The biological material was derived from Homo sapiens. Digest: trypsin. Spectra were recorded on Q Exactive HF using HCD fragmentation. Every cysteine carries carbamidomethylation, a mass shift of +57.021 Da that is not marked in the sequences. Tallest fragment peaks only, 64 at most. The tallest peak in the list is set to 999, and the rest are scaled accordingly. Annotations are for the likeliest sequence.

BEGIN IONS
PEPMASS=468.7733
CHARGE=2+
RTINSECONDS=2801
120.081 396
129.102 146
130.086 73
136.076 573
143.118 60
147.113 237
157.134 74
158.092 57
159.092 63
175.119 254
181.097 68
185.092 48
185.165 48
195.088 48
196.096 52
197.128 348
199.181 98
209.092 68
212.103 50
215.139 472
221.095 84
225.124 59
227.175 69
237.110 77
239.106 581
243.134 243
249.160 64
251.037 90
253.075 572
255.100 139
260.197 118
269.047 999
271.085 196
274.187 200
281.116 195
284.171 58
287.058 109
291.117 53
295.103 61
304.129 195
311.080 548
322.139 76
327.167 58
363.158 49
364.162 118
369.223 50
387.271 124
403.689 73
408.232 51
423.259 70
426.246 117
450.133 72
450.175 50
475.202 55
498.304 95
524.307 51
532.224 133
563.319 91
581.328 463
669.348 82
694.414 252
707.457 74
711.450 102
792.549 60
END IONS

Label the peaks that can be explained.
y1 at 147.113, y2 at 260.197, y3 at 423.259, y4 at 524.307, y5 at 581.328, y6 at 694.414, b2 at 243.134, y1-H2O at 129.102, y1-NH3 at 130.086, y5-H2O at 563.319, b2-H2O at 225.124, a2 at 215.139, internal-GTY-H2O at 304.129, internal-GTY at 322.139, immonium Y at 136.076

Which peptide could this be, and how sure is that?
ELLGTYIK
ID confidence: 99%

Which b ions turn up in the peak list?
b2.

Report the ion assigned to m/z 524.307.
m/z 524.307 = y4; the last 4 residues (TYIK), charge 1+.